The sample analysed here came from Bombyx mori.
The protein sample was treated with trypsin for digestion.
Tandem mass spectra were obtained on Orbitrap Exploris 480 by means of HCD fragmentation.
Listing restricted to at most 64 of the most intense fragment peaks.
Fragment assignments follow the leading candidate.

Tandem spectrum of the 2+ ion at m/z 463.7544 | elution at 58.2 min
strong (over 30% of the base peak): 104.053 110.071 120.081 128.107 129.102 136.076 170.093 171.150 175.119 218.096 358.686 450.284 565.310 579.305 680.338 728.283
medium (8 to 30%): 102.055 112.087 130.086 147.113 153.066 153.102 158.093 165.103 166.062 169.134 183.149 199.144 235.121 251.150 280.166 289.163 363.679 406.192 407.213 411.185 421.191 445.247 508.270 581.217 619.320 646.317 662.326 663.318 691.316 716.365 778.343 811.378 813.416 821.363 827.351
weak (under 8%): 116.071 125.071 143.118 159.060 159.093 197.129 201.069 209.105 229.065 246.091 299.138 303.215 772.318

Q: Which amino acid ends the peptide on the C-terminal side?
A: It is arginine (R).

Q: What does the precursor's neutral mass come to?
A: The calculation (m/z − 1.00728) × 2 returns 925.494 Da.

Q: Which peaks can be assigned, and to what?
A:
- y1 +R, 175.119
- y3 +FW, 508.270
- y4 +A, 579.305
- y5 +H, 716.365
- y5²⁺, 358.686
- y6 +P, 813.416
- y6²⁺, 407.213
- y1-NH3, 158.093
- a2, 183.149
- imm. H, 110.071
- imm. R-NH3, 112.087
- imm. F, 120.081
- imm. W, 159.093

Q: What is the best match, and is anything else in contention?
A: IPHAFWR [98%]

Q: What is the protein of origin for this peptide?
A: DNA damage-binding protein 1 (A0A8R2AJ91), residues 1036 to 1042.

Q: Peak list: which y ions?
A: y1, y3, y4, y5 and y6.

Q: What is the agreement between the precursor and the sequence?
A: theoretical_mz=463.7534; error=+2.1 ppm.

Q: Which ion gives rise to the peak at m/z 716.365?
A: m/z 716.365 is identified as y5, representing the last 5 residues (HAFWR), charge 1+.